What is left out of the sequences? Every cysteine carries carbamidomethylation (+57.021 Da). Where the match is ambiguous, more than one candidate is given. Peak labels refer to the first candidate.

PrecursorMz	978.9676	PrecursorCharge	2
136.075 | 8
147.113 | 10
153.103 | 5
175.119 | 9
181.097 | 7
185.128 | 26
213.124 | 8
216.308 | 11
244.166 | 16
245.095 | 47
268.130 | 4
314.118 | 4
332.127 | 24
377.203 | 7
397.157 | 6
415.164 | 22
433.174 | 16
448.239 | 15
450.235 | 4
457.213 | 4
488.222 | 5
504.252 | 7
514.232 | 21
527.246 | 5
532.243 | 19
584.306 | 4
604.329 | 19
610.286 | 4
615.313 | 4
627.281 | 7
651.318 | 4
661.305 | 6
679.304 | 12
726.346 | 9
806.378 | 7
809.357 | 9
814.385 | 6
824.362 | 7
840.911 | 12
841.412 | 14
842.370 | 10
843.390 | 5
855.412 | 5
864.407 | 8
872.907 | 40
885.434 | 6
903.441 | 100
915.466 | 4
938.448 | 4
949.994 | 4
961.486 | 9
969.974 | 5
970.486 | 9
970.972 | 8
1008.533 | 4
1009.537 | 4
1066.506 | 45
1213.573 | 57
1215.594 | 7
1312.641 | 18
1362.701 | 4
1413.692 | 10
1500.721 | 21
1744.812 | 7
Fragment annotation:
imm(Y): 136.08
y1: 147.11
a2: 185.13
b2: 213.12
internal PM[+15.9949]: 245.10
internal PM[+15.9949]S-H2O: 314.12
internal PM[+15.9949]S: 332.13
y3: 377.20
internal PM[+15.9949]ST: 433.17
y4: 448.24
b4: 457.21
internal PSDGVA: 527.25
internal PM[+15.9949]STV: 532.24
y6: 604.33
b6-H2O: 627.28
b7-H2O: 726.35
y16-CH4SO++: 840.91
y16-CH4SO++ M+1: 841.41
y16++: 872.91
y9-H2O: 885.43
y9: 903.44
y10: 1066.51
y11: 1213.57
y12: 1312.64
y13: 1413.69
y14: 1500.72
y16: 1744.81
Leading candidate: [+26.0157]-SVPM[+15.9949]STVFYPSDGVATEK
Confidence: moderate
Alternative assignments: [+26.0157]-SVP[+15.9949]MSTVFYPSDGVATEK [very weak]
These differ only in where the modification sits.
Observed mass: 1955.921 Da

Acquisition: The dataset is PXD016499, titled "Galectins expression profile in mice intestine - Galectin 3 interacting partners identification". The sample was prepared from Mus musculus. Recorded for this sample: strain: C57BL/6; material: jejunum enterocytes. The enzyme used for digestion was trypsin. Tandem mass spectra were obtained by HCD.